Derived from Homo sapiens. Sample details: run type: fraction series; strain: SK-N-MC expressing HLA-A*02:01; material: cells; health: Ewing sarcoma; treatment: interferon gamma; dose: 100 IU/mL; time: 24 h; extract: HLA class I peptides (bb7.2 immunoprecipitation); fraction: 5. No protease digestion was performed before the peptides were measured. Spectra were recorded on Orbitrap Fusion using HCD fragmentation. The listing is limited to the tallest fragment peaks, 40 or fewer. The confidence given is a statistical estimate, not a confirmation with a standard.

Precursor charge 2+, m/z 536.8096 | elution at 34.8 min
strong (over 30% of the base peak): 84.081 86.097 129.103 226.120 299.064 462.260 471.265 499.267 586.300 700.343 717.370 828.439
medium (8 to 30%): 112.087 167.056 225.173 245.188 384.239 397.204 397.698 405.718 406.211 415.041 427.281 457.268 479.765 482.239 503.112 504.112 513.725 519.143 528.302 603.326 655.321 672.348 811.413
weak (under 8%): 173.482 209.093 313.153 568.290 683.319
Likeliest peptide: RLNDSNKIL
Confidence: near certain
Elemental formula: C45H81N15O15
Mass error: +0.9 ppm
Intensity explained: 64%
Bond coverage: 6 of 8
Protein: Cytoskeleton-associated protein 5 (CKAP5, Q14008)
Protein's organism: Homo sapiens
Residues the ladder does not order: R1-N3
What each peak is: 245.188 is y2 | 384.239 is b3 | 499.267 is b4 | 586.300 is b5 | 700.343 is b6 | 828.439 is b7 | 471.265 is b8 2+ | 482.239 is b4-NH3 | 568.290 is b5-H2O | 683.319 is b6-NH3 | 811.413 is b7-NH3 | 405.718 is b7-H2O 2+ | 406.211 is b7-NH3 2+ | 462.260 is b8-H2O 2+ | 672.348 is a6 | 528.302 is precursor-NH3 2+ | 84.081 is immonium K-NH3 | 86.097 is immonium L/I | 112.087 is immonium R-NH3